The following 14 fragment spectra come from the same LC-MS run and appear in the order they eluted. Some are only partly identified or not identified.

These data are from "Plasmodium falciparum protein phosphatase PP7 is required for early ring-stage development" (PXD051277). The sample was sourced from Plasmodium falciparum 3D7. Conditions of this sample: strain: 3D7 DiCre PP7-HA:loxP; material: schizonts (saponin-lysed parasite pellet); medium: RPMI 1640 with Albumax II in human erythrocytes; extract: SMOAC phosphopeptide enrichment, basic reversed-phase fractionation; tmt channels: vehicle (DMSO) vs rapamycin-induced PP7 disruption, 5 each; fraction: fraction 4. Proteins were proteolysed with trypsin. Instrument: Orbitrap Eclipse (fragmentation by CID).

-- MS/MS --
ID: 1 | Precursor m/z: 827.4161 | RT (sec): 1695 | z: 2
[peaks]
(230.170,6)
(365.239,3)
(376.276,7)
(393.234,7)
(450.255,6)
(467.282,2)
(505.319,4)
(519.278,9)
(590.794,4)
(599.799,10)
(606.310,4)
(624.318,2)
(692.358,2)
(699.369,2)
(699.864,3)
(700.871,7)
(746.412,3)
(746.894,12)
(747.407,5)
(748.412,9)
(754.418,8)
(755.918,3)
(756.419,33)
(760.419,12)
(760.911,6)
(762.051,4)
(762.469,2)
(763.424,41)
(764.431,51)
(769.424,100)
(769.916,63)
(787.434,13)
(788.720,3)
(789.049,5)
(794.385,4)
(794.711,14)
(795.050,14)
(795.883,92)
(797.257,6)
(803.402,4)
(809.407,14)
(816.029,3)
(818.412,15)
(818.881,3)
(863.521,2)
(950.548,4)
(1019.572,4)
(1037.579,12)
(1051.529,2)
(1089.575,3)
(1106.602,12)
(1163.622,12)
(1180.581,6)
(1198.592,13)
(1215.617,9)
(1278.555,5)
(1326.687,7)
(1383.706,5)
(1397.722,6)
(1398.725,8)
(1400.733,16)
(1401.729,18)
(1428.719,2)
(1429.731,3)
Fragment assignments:
| m/z | ion |
|---|---|
| 376.28 | y1 |
| 505.32 | y2 |
| 762.47 | y4 |
| 863.52 | y5 |
| 950.55 | y6 |
| 1037.58 | y7 |
| 393.23 | b1 |
| 450.26 | b2 |
| 1278.56 | b9 |
| 1019.57 | y7-H2O |
| 1106.60 | y8-H3PO4 |
| 1163.62 | y9-H3PO4 |
| 519.28 | b3-H3PO4 |
| 606.31 | b4-H3PO4 |
| 794.39 | b6-H3PO4 |
| 1051.53 | b8-H3PO4 |
| 1180.58 | b9-H3PO4 |
| 590.79 | b9-H3PO4++ |
| 365.24 | a1 |
| 818.41 | precursor-H2O++ |
| 230.17 | tag ion |
Sequence: (+229.16)-YGS(+79.97)SSTTREK(+229.16) (0.98)
Formula: C61[13C]8H115N16[15N]2O26P

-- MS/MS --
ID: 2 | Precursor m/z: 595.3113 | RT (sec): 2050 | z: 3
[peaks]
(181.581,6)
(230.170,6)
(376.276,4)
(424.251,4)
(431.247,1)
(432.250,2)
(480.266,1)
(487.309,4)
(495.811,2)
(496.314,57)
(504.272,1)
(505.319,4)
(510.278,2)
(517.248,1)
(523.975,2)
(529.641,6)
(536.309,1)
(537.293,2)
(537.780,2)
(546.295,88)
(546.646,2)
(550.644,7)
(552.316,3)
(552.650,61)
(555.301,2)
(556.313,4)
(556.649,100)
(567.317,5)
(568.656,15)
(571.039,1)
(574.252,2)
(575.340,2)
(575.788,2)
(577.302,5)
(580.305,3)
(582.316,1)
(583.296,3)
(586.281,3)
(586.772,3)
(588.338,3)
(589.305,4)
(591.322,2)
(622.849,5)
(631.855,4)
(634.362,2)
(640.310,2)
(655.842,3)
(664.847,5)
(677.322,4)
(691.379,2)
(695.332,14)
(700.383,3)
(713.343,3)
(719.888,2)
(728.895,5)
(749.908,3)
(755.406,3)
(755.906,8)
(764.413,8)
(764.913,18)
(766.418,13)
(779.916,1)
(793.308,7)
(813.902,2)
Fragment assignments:
| m/z | ion |
|---|---|
| 376.28 | y1 |
| 505.32 | y2 |
| 634.36 | y3 |
| 496.31 | y4++ |
| 424.25 | b2 |
| 793.31 | b5 |
| 575.79 | b6++ |
| 640.31 | b7++ |
| 487.31 | y2-H2O |
| 588.34 | y6-H3PO4++ |
| 631.86 | y7-H3PO4++ |
| 700.38 | y8-H3PO4++ |
| 580.31 | b4-H3PO4 |
| 695.33 | b5-H3PO4 |
| 591.32 | b7-H3PO4++ |
| 655.84 | b8-H3PO4++ |
| 589.31 | precursor-H2O+++ |
| 230.17 | tag ion |
Sequence: (+229.16)-GHSS(+79.97)DK(+229.16)EEK(+229.16) (0.60); or (+229.16)-GHS(+79.97)SDK(+229.16)EEK(+229.16) (0.35)
The doubt is over which residue is modified.

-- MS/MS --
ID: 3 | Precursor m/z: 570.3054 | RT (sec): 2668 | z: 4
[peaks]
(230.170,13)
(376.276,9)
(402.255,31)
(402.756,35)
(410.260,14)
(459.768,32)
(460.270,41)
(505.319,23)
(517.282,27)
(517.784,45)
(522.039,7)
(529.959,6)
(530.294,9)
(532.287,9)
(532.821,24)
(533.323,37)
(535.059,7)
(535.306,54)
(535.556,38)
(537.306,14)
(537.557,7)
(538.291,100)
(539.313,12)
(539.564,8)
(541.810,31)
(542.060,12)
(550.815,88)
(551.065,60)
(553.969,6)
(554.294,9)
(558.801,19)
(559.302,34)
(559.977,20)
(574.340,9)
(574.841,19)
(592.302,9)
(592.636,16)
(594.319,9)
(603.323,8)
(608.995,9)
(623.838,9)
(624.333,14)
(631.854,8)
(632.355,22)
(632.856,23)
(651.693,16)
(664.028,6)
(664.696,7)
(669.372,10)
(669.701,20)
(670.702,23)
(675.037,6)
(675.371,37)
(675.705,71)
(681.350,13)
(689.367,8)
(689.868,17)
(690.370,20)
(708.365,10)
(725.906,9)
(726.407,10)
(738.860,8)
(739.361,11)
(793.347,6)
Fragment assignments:
| m/z | ion |
|---|---|
| 376.28 | y1 |
| 505.32 | y2 |
| 532.82 | y5++ |
| 402.26 | b3++ |
| 459.77 | b4++ |
| 517.28 | b5++ |
| 603.32 | y3-NH3 |
| 574.34 | y6-H3PO4++ |
| 631.85 | y7-H3PO4++ |
| 689.37 | y8-H3PO4++ |
| 558.80 | b6-H3PO4++ |
| 230.17 | tag ion |
Sequence: (+229.16)-TK(+229.16)DDDT(+79.97)SK(+229.16)DEK(+229.16) (0.85)
Formula: C82[13C]16H165N18[15N]4O36P

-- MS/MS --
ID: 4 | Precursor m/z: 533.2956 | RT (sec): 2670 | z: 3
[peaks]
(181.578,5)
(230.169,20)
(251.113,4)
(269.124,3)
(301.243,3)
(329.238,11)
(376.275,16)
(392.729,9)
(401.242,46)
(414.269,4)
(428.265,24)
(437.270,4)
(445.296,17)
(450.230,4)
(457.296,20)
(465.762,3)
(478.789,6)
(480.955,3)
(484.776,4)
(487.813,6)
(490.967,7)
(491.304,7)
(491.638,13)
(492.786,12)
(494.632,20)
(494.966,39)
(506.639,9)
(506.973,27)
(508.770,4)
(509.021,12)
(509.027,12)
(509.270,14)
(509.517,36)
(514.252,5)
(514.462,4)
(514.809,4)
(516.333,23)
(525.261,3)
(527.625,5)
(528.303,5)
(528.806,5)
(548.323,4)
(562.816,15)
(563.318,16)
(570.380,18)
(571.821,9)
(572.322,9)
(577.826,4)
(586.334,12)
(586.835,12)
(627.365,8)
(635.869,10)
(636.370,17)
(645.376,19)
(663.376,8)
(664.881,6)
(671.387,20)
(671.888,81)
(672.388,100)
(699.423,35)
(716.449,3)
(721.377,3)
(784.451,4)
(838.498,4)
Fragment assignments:
| m/z | ion |
|---|---|
| 376.28 | y1 |
| 450.23 | y5++ |
| 329.24 | b1 |
| 457.30 | b2 |
| 570.38 | b3 |
| 699.42 | b4 |
| 428.27 | b5++ |
| 492.79 | b6++ |
| 528.30 | b7++ |
| 445.30 | y2-H3PO4 |
| 525.26 | y2-H2O |
| 516.33 | y3-H3PO4 |
| 645.38 | y4-H3PO4 |
| 401.24 | y5-H3PO4++ |
| 465.76 | y6-H3PO4++ |
| 586.33 | y8-H3PO4++ |
| 838.50 | b5-NH3 |
| 562.82 | b8-H3PO4++ |
| 301.24 | a1 |
| 230.17 | tag ion |
| 528.81 | b7++ M+1 |
| 563.32 | b8-H3PO4++ M+1 |
| 586.84 | y8-H3PO4++ M+1 |
Sequence: (+229.16)-VQIEREAS(+79.97)K(+229.16) (0.99)
Formula: C60[13C]8H119N16[15N]2O23P

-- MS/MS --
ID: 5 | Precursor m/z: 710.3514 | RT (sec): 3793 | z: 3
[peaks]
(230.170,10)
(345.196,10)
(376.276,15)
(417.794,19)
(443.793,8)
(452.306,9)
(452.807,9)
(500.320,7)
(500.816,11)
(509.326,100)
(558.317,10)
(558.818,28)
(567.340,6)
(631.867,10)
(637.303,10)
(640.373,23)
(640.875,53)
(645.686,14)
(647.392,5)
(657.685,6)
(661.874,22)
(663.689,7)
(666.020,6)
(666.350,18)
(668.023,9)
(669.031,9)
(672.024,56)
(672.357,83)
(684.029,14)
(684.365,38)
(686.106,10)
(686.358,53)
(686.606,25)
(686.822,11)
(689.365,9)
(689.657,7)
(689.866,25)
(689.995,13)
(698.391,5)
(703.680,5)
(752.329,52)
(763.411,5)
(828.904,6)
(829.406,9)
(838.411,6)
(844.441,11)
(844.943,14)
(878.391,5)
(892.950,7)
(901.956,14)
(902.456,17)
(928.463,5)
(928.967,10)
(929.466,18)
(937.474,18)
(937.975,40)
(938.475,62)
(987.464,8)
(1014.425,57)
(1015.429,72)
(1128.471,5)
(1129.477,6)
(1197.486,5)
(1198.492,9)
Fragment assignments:
| m/z | ion |
|---|---|
| 376.28 | y1 |
| 417.79 | y3++ |
| 558.32 | y5++ |
| 689.37 | y7++ |
| 345.20 | b1 |
| 637.30 | b3 |
| 752.33 | b4 |
| 1014.43 | b6 |
| 1128.47 | b7 |
| 452.31 | y4-H3PO4++ |
| 509.33 | y5-H3PO4++ |
| 640.37 | y7-H3PO4++ |
| 1197.49 | b8-H3PO4 |
| 230.17 | tag ion |
| 452.81 | y4-H3PO4++ M+1 |
| 1015.43 | b6 M+1 |
| 1129.48 | b7 M+1 |
Sequence: (+229.16)-DYEDFDNS(+79.97)TK(+229.16)K(+229.16) (0.98)
Formula: C82[13C]12H145N17[15N]3O33P

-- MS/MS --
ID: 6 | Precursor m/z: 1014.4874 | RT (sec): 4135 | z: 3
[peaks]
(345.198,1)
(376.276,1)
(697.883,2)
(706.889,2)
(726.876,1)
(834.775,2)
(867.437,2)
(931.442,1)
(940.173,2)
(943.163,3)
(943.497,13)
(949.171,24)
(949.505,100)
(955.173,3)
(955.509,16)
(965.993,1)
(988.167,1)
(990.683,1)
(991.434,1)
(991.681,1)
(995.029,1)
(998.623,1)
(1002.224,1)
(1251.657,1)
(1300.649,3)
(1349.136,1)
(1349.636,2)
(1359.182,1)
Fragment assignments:
| m/z | ion |
|---|---|
| 376.28 | y1 |
| 706.89 | y7++ |
| 1349.14 | y18++ |
| 345.20 | b1 |
| 697.88 | y7-H2O++ |
| 1349.64 | y18++ M+1 |
Sequence: (+229.16)-DGAIINNRPS(+79.97)S(+79.97)DEEYK(+229.16)EEK(+229.16) (0.55)

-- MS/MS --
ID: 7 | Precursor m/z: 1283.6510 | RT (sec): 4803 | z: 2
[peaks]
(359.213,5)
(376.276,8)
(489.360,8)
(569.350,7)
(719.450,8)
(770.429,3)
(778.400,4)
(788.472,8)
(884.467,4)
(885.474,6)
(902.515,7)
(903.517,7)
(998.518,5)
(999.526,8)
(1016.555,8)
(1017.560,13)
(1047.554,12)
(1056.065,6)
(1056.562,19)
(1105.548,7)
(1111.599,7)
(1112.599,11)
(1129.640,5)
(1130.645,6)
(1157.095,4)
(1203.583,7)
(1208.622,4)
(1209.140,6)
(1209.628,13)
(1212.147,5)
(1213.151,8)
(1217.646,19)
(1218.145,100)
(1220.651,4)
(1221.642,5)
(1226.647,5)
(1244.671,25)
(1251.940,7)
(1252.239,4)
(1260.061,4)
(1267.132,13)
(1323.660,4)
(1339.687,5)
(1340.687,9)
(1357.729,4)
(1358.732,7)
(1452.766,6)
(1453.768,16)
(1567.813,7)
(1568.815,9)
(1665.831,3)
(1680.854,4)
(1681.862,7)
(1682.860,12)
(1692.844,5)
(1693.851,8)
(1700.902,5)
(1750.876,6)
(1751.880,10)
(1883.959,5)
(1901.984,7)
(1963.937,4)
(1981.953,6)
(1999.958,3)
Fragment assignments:
| m/z | ion |
|---|---|
| 376.28 | y1 |
| 489.36 | y2 |
| 719.45 | y4 |
| 359.21 | b1 |
| 569.35 | b3 |
| 770.43 | b5 |
| 884.47 | b6 |
| 998.52 | b7 |
| 1111.60 | b8 |
| 1339.69 | b10 |
| 1452.77 | b11 |
| 1680.85 | b13 |
| 788.47 | y5-H3PO4 |
| 902.52 | y6-H3PO4 |
| 1016.56 | y7-H3PO4 |
| 1129.64 | y8-H3PO4 |
| 1323.66 | y9-H2O |
| 1357.73 | y10-H3PO4 |
| 1208.62 | b9-NH3 |
| 903.52 | y6-H3PO4 M+1 |
| 1130.65 | y8-H3PO4 M+1 |
| 1358.73 | y10-H3PO4 M+1 |
| 1681.86 | b13 M+1 |
| 1682.86 | b13 M+2 |
Sequence: (+229.16)-EPISNNNLNNINNS(+79.97)TEIK(+229.16) (0.95)
Formula: C99[13C]8H179N28[15N]2O40P

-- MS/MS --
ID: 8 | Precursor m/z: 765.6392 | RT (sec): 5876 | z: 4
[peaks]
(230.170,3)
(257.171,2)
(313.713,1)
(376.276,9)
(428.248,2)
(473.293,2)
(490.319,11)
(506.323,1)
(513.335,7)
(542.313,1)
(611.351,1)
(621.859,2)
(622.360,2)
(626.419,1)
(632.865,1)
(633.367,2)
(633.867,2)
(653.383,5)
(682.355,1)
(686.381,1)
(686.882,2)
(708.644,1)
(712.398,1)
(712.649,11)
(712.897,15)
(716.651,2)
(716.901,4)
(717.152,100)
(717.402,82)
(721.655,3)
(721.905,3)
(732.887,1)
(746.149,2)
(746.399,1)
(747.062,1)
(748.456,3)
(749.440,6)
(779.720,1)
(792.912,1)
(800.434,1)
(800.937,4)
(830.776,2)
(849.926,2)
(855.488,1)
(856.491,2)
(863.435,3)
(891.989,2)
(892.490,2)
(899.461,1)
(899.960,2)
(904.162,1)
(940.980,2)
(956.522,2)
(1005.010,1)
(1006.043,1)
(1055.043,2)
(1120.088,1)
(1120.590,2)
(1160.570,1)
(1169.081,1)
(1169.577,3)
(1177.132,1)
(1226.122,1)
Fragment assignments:
| m/z | ion |
|---|---|
| 376.28 | y1 |
| 513.34 | y2 |
| 257.17 | y2++ |
| 626.42 | y3 |
| 313.71 | y3++ |
| 855.49 | y5 |
| 428.25 | y5++ |
| 632.87 | y9-H3PO4++ |
| 621.86 | b7-H3PO4++ |
| 686.38 | b8-H3PO4++ |
| 800.43 | b10-H3PO4++ |
| 230.17 | tag ion |
| 622.36 | b7-H3PO4++ M+1 |
| 686.88 | b8-H3PO4++ M+1 |
| 856.49 | y5 M+1 |
Sequence: (+229.16)-NEETK(+229.16)LS(+79.97)EIDVT(+79.97)QVNDIHK(+229.16) (0.65); or (+229.16)-NEET(+79.97)K(+229.16)LSEIDVT(+79.97)QVNDIHK(+229.16) (0.20)
The doubt is over which residue is modified.

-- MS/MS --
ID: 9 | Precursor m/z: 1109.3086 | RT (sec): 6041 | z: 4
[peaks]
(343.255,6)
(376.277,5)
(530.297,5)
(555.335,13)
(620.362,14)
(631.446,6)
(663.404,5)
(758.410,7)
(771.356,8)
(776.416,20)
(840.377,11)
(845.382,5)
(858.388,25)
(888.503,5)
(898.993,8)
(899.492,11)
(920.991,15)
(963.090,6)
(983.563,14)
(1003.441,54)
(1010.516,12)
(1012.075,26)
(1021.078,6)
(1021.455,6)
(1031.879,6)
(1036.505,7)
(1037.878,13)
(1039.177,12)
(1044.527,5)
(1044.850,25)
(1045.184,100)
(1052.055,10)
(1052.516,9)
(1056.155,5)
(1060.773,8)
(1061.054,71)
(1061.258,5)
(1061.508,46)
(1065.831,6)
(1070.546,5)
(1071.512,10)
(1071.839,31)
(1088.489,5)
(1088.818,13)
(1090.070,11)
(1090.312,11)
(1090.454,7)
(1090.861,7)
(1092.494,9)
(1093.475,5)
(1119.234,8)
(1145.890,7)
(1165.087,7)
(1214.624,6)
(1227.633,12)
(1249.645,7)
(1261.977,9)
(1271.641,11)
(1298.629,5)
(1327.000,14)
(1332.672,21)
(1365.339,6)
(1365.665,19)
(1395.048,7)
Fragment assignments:
| m/z | ion |
|---|---|
| 376.28 | y1 |
| 631.45 | y3 |
| 758.41 | y11++ |
| 920.99 | y14++ |
| 343.26 | b1 |
| 555.34 | b3 |
| 983.56 | b7 |
Sequence: (+229.16)-IPDLVTDENEK(+229.16)T(+79.97)NVEETQPVENVNNVNDDVRK(+229.16) (0.30); or (+229.16)-IPDLVTDENEK(+229.16)TNVEET(+79.97)QPVENVNNVNDDVRK(+229.16) (0.25); or (+229.16)-IPDLVT(+79.97)DENEK(+229.16)TNVEETQPVENVNNVNDDVRK(+229.16) (0.05)
The doubt is over which residue is modified.

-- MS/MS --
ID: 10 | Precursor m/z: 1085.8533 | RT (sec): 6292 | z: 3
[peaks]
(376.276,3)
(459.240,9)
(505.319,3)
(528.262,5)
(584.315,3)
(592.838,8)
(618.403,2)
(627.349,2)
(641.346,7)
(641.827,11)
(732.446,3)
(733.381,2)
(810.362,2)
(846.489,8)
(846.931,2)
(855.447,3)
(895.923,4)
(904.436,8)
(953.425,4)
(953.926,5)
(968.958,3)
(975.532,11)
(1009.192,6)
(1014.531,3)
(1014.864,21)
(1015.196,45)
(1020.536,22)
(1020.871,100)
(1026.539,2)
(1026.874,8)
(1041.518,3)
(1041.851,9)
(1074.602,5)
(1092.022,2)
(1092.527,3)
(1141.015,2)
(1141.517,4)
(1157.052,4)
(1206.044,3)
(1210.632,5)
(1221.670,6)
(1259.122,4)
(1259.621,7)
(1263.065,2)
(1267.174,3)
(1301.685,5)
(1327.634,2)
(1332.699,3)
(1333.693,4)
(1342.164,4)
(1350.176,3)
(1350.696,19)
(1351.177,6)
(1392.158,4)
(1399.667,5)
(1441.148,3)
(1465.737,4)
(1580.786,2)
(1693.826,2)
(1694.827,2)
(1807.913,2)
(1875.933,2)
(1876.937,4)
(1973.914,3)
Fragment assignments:
| m/z | ion |
|---|---|
| 376.28 | y1 |
| 505.32 | y2 |
| 618.40 | y3 |
| 732.45 | y4 |
| 846.49 | y5 |
| 975.53 | y6 |
| 1074.60 | y7 |
| 1221.67 | y8 |
| 1465.74 | y10 |
| 1693.83 | y12 |
| 1973.91 | y14 |
| 1259.12 | y17++ |
| 459.24 | b2 |
| 810.36 | b5 |
| 584.32 | b6++ |
| 641.83 | b7++ |
| 953.43 | b12++ |
| 1141.02 | b15++ |
| 1332.70 | y9-H2O |
| 1333.69 | y9-NH3 |
| 1875.93 | y14-H3PO4 |
| 1350.18 | y19-H3PO4++ |
| 528.26 | b3-H3PO4 |
| 641.35 | b4-H3PO4 |
| 592.84 | b7-H3PO4++ |
| 846.93 | b11-H3PO4++ |
| 904.44 | b12-H3PO4++ |
| 968.96 | b13-H3PO4++ |
| 1092.02 | b15-H3PO4++ |
| 953.93 | b12++ M+1 |
| 1092.53 | b15-H3PO4++ M+1 |
| 1141.52 | b15++ M+1 |
| 1259.62 | y17++ M+1 |
| 1694.83 | y12 M+1 |
| 1876.94 | y14-H3PO4 M+1 |
Sequence: (+229.16)-NDS(+79.97)IAK(+229.16)DS(+79.97)LNNDEFVENNLEK(+229.16) (0.99)
Formula: C124[13C]12H220N31[15N]3O53P2

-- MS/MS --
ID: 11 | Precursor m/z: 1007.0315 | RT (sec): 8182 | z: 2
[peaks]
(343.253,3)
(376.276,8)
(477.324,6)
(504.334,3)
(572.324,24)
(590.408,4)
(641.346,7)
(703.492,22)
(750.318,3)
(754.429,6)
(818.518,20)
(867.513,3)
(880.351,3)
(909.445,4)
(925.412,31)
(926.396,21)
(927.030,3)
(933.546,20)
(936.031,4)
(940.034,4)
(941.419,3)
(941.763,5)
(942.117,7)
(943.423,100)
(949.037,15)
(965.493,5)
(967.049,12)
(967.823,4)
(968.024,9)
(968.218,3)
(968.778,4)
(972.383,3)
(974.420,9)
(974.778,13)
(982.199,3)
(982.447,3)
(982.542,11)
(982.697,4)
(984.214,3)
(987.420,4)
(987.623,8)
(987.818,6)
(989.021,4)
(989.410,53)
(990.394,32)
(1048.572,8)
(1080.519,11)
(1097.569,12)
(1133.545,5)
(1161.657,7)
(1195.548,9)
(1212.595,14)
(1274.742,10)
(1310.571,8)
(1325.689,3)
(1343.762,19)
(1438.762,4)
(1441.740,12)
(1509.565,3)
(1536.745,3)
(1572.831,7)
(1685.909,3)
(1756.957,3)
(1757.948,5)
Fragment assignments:
| m/z | ion |
|---|---|
| 376.28 | y1 |
| 477.32 | y2 |
| 590.41 | y3 |
| 703.49 | y4 |
| 818.52 | y5 |
| 933.55 | y6 |
| 1048.57 | y7 |
| 1161.66 | y8 |
| 1274.74 | y9 |
| 1441.74 | y10 |
| 343.25 | b1 |
| 572.32 | b3 |
| 965.49 | b6 |
| 1080.52 | b7 |
| 1195.55 | b8 |
| 1310.57 | b9 |
| 1536.75 | b11 |
| 1343.76 | y10-H3PO4 |
| 1572.83 | y12-H3PO4 |
| 641.35 | b4-H3PO4 |
| 754.43 | b5-H3PO4 |
| 867.51 | b6-H3PO4 |
| 982.54 | b7-H3PO4 |
| 1097.57 | b8-H3PO4 |
| 1212.60 | b9-H3PO4 |
| 1325.69 | b10-H3PO4 |
| 1438.76 | b11-H3PO4 |
Sequence: (+229.16)-INDS(+79.97)LLDDDLLTK(+229.16) (0.99)
Formula: C79[13C]8H148N17[15N]2O32P

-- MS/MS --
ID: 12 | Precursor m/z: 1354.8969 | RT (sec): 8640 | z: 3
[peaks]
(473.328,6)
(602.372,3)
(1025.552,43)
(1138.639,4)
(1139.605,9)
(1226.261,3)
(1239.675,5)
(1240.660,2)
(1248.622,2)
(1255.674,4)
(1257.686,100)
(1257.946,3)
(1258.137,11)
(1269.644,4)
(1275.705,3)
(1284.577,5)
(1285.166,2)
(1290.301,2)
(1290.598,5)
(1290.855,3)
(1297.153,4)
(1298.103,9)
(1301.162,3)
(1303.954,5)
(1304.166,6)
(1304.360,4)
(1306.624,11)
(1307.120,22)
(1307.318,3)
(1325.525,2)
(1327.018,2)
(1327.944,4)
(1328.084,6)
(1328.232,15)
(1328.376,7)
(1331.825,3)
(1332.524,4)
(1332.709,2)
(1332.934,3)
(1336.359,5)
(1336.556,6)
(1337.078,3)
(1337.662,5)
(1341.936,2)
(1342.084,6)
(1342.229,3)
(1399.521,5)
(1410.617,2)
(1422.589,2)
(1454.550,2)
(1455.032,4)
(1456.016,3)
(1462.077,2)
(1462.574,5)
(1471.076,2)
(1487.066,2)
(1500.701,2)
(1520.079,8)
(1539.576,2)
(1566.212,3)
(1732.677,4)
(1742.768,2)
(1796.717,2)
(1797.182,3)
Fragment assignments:
| m/z | ion |
|---|---|
| 473.33 | y2 |
| 602.37 | y3 |
| 1025.55 | y6 |
| 1138.64 | y7 |
| 1139.61 | b7 |
Sequence: (+229.16)-NYNYEIIENEDDNS(+79.97)SS(+79.97)C(+57.02)NNMEIPYYEPK(+229.16) (0.20); or (+229.16)-NYNYEIIENEDDNSS(+79.97)S(+79.97)C(+57.02)NNMEIPYYEPK(+229.16) (0.20); or (+229.16)-NYNYEIIENEDDNS(+79.97)S(+79.97)SC(+57.02)NNMEIPYYEPK(+229.16) (0.20)
The doubt is over which residue is modified.

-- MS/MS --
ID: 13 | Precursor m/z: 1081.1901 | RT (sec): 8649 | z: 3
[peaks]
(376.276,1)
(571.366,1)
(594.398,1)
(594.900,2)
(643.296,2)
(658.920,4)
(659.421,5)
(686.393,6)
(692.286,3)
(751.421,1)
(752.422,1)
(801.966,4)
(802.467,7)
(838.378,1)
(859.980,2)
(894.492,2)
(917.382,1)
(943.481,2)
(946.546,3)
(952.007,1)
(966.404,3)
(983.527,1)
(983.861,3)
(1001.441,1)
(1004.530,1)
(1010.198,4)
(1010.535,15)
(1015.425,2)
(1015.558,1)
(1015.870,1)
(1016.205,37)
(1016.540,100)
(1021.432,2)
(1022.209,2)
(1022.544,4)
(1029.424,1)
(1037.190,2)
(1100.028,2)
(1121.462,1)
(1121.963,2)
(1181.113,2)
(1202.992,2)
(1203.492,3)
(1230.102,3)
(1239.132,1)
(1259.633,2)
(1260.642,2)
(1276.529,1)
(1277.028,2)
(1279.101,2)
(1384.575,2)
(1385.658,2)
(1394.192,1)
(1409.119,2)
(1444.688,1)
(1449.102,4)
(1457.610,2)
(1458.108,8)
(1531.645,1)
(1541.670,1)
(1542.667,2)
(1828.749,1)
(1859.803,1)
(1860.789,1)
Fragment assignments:
| m/z | ion |
|---|---|
| 376.28 | y1 |
| 594.40 | y6++ |
| 658.92 | y7++ |
| 801.97 | y10++ |
| 571.37 | b3 |
| 686.39 | b4 |
| 946.55 | b6 |
| 1259.63 | b9-H3PO4 |
| 1541.67 | b11-H3PO4 |
| 594.90 | y6++ M+1 |
| 659.42 | y7++ M+1 |
| 802.47 | y10++ M+1 |
| 1260.64 | b9-H3PO4 M+1 |
| 1542.67 | b11-H3PO4 M+1 |
Sequence: (+229.16)-ELVDFLS(+79.97)EDS(+79.97)DNGDENLLNK(+229.16)K(+229.16) (0.90)
Formula: C125[13C]12H222N29[15N]3O53P2

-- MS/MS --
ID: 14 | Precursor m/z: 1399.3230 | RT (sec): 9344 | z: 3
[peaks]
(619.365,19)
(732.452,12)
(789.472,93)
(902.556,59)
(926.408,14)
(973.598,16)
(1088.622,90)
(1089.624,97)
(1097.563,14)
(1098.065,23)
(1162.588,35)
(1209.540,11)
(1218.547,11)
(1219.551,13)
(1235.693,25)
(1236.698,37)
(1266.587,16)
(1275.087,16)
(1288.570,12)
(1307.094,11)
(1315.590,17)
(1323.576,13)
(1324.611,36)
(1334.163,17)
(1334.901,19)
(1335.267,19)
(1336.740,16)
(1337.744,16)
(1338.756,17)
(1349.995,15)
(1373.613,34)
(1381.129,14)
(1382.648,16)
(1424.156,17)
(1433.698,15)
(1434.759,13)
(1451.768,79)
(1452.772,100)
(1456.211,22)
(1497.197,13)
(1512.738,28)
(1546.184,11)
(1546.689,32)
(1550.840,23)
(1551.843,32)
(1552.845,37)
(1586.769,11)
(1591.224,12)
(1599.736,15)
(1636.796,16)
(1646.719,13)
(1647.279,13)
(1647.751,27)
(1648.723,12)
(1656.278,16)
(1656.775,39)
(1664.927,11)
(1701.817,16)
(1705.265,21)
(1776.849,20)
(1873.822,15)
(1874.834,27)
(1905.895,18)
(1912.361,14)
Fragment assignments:
| m/z | ion |
|---|---|
| 619.37 | y3 |
| 732.45 | y4 |
| 789.47 | y5 |
| 902.56 | y6 |
| 973.60 | y7 |
| 1088.62 | y8 |
| 1235.69 | y9 |
| 1336.74 | y10 |
| 1451.77 | y11 |
| 1550.84 | y12 |
| 1097.56 | y18++ |
| 926.41 | b5 |
| 1288.57 | b8 |
| 1873.82 | b13 |
| 1323.58 | b20++ |
| 1546.18 | b24-NH3++ |
| 1089.62 | y8 M+1 |
| 1098.07 | y18++ M+1 |
| 1236.70 | y9 M+1 |
| 1337.74 | y10 M+1 |
| 1338.76 | y10 M+2 |
| 1452.77 | y11 M+1 |
| 1546.69 | b24-NH3++ M+1 |
| 1551.84 | y12 M+1 |
| 1552.85 | y12 M+2 |
| 1874.83 | b13 M+1 |
Sequence: (+42.01)-S(+79.97)TK(+229.16)EETFNNENDIEGNTEEIVDTFDALGLNEK(+229.16) (0.55); or (+42.01)-ST(+79.97)K(+229.16)EETFNNENDIEGNTEEIVDTFDALGLNEK(+229.16) (0.25); or (+42.01)-STK(+229.16)EET(+79.97)FNNENDIEGNTEEIVDTFDALGLNEK(+229.16) (0.05)
The doubt is over which residue is modified.